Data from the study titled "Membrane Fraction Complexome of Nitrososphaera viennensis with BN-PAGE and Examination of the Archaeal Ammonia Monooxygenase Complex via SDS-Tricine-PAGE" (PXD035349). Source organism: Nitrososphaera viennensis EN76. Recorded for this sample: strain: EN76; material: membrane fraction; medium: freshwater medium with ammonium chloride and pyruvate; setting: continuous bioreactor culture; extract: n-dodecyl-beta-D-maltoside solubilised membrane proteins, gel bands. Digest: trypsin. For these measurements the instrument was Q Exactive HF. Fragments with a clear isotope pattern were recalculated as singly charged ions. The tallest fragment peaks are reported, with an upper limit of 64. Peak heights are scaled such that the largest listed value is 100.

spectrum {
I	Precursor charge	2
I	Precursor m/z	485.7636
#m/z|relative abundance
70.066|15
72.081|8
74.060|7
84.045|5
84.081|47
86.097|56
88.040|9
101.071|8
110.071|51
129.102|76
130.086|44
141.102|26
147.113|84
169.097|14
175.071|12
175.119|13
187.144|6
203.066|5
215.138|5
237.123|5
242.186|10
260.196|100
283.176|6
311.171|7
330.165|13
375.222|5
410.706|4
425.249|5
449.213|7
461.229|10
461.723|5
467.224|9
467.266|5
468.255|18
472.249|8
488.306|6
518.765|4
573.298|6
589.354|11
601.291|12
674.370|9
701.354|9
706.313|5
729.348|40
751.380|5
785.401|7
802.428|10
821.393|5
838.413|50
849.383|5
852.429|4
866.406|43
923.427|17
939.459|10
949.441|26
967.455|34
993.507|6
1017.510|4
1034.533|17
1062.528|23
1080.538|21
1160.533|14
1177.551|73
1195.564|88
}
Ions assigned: 147.113 y1+ | 260.196 y2+ | 674.370 y6+ | 802.428 y7+ | 169.097 b2+ | 129.102 y1-H2O+ | 130.086 y1-NH3+ | 242.186 y2-H2O+ | 785.401 y7-NH3+ | 70.066 a1+ | 141.102 a2+ | 72.081 immonium V | 84.045 immonium E-H2O | 84.081 immonium K-NH3 | 86.097 immonium L/I | 88.040 immonium D | 101.071 immonium Q
Putative peptide: (+26)-AAQDVEAIK
Confidence in the match: 0.85
Mods: an acetaldehyde adduct on the N-terminus
Calculated mass: 969.5131 Da
Mass error: -0.5 ppm
Intensity explained: 41%
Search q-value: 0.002
Source protein: Uncharacterized protein (NVIE_014340, A0A060HK50)
Species: Nitrososphaera viennensis
Measured neutral mass: 969.513 Da
Residues the ladder does not order: A1-A2, D4-A7